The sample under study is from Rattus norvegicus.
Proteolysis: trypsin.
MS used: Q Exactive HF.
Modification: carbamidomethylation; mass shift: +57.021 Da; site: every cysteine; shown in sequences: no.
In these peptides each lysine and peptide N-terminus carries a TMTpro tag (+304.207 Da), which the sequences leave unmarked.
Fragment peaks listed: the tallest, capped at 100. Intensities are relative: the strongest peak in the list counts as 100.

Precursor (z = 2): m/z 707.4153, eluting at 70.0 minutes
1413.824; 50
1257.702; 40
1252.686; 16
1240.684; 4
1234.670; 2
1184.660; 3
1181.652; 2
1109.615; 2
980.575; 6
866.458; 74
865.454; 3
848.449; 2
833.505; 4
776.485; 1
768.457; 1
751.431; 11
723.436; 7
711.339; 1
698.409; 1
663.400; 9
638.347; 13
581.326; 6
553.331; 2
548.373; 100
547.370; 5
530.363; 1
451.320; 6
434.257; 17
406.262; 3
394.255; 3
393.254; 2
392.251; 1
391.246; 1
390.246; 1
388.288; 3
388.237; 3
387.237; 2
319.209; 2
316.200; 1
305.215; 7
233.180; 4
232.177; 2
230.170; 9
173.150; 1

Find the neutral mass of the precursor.
Evaluating 2 × (m/z − 1.00728) gives 1412.816 Da.

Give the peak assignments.
451.32 y1 +K, 548.37 y2 +P, 663.40 y3 +D, 776.49 y4 +I, 833.51 y5 +G, 980.58 y6 +F, 434.26 b1 +E, 581.33 b2 +F, 638.35 b3 +G, 751.43 b4 +I, 866.46 b5 +D, 530.36 y2-H2O, 848.45 b5-H2O, 406.26 a1, 553.33 a2, 723.44 a4, 698.41 p-H2O++, 1413.82 p, 305.22 cleaved tag

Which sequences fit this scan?
EFGIDPK (high)

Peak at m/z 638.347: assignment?
The ion b3 gives the peak at m/z 638.347; it corresponds to the first 3 residues (EFG), charge 1+.

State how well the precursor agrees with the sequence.
Taking 707.4153 as the calculated m/z, the error equals 0.0 ppm.